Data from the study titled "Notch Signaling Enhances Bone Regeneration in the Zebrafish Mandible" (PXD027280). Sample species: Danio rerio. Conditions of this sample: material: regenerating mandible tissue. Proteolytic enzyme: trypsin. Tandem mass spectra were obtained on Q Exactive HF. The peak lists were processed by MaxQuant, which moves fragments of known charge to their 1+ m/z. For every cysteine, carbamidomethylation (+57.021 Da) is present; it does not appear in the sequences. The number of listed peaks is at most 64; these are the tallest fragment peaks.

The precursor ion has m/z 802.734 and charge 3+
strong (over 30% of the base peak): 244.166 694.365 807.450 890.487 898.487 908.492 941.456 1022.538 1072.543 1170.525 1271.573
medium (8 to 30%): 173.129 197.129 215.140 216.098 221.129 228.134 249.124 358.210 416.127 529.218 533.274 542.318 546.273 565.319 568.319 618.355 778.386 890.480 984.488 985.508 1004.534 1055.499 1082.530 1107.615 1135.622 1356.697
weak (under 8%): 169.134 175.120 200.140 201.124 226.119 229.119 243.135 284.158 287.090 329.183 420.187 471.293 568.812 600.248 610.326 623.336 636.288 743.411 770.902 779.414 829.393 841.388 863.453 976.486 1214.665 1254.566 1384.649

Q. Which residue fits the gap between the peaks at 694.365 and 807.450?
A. A difference of 113.085 is observed; it matches leucine or isoleucine (L/I), residue mass 113.084.

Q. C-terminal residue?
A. Lysine [K].

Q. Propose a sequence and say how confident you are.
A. RHATVEITNLTN[Deamidated]NYCFLNPK
How sure: probable

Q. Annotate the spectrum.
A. [(173.129, "internal TV-CO"), (197.129, "internal IT-H2O"), (200.140, "internal NL-CO"), (201.124, "internal TV"), (215.140, "internal IT"), (216.098, "internal TN"), (228.134, "internal NL"), (229.119, "internal VE"), (243.135, "internal EI"), (244.166, "y2"), (329.183, "internal ITN"), (358.210, "y3"), (471.293, "y4"), (565.319, "b5"), (568.319, "b10^2"), (610.326, "b11-NH3^2"), (618.355, "y5"), (636.288, "y10^2"), (694.365, "b6"), (778.386, "y6"), (807.450, "b7"), (890.487, "b8-H2O"), (908.492, "b8"), (941.456, "y7"), (1004.534, "b9-H2O"), (1022.538, "b9"), (1055.499, "y8"), (1135.622, "b10"), (1170.525, "y9"), (1254.566, "y10-NH3"), (1271.573, "y10"), (1384.649, "y11")]